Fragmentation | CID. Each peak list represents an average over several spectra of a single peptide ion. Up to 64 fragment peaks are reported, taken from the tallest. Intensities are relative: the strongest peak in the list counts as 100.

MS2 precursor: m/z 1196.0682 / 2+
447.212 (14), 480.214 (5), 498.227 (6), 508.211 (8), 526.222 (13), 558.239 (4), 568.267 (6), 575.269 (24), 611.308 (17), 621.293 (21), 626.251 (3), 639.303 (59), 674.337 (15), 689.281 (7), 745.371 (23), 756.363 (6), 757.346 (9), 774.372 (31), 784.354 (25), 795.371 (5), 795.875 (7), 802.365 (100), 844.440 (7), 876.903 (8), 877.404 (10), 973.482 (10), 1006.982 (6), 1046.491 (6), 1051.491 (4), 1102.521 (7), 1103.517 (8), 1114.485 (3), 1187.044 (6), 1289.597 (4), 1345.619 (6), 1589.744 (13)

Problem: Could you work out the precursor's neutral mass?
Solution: The neutral mass is 2390.122 Da, from (m/z − 1.00728) × 2.

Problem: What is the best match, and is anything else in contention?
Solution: AGYSFLYPFGWEEVAVQGQDK (prob. 99%)

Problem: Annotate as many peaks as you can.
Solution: y4 at 447.212, y5 +Q at 575.269, y6 +V at 674.337, y7 +A at 745.371, y8 +V at 844.440, y9 +E at 973.482, y10 +E at 1102.521, y12 +GW at 1345.619, y14 +PF at 1589.744, y14++ at 795.371, y15++ +Y at 876.903, y17++ +FL at 1006.982, b5 at 526.222, b6 +L at 639.303, b7 +Y at 802.365, b9 +PF at 1046.491, y5-NH3 at 558.239, b5-H2O at 508.211, b6-H2O at 621.293, b7-H2O at 784.354, a5 at 498.227, a6 at 611.308, a7 at 774.372, precursor-H2O++ at 1187.044, y14++ isotope at 795.875, y15++ isotope at 877.404, y10 isotope at 1103.517

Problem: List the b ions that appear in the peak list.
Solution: b5, b6, b7 and b9.